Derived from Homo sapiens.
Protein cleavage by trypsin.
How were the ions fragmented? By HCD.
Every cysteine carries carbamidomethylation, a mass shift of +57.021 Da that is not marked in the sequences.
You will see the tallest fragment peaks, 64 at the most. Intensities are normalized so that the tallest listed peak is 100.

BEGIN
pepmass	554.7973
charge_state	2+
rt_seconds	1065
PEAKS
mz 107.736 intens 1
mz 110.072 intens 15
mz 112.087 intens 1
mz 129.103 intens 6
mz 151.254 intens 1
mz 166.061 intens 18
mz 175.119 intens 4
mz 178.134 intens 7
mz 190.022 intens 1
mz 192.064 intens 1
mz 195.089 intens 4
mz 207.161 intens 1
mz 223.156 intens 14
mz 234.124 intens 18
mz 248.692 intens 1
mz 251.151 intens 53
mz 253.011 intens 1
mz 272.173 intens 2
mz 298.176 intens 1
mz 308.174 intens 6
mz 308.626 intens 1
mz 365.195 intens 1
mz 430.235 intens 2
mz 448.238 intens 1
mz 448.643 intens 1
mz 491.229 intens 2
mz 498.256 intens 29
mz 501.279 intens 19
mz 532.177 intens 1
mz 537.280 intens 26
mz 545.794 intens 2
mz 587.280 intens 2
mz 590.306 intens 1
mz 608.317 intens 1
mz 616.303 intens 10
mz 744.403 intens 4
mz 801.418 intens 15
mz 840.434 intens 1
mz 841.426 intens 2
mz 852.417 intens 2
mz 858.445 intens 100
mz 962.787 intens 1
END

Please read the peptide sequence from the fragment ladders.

Precursor: m/z 554.7973; charge: 2+; neutral mass: 1107.580 Da.

y series, C-terminal end first, starting from the mass of water plus a proton (19.018):
y1 175.119: +156.101 = R
y2 272.173: +97.054 = P
y4 430.235: +158.062 = a gap that may be A + S, or G + T (this step gives no order)
y5 501.279: +71.044 = A
y6 616.303: +115.024 = D
y7 744.403: +128.100 = K
y8 801.418: +57.015 = G
y9 858.445: +57.027 = G
Gap from the last y ion to MH+: 250.14 = a gap that may be H + L/I (this step gives no order)

With a proton (1.007) as the starting point, the b ladder from the N-terminus reads:
b2 251.151: +250.144 = a gap that may be H + L/I (this step gives no order)
b3 308.174: +57.023 = G
b4 365.195: +57.021 = G
b6 608.317: +243.122 = a gap that may be D + K, or R + S (this step gives no order)

From these steps alone: [250.144]GGKDA[158.062]PR.

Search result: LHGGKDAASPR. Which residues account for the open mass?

LH weighs 250.143, for the gap of 250.144.
AS weighs 158.069, for the gap of 158.062.
Whole peptide: calculated 1107.579 Da, measured 1107.580.

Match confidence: high, 99%
Marked peaks:
| m/z | ion |
|---|---|
| 858.445 | y9 |
| 251.151 | b2 |
| 498.256 | y10^2+ |
| 501.279 | y5 |
| 801.418 | y8 |
| 110.072 | imm(H) |
| 223.156 | a2 |
| 616.303 | y6 |
| 308.174 | b3 |
| 195.089 | int(HG) |
| 744.403 | y7 |
| 175.119 | y1 |
| 272.173 | y2 |
| 545.794 | precursor-H2O^2+ |
| 841.426 | y9-NH3 |
| 430.235 | y4 |
| 840.434 | y9-H2O |
| 608.317 | b6 |
| 365.195 | b4 |
| 590.306 | b6-H2O |
| 112.087 | imm(R-NH3) |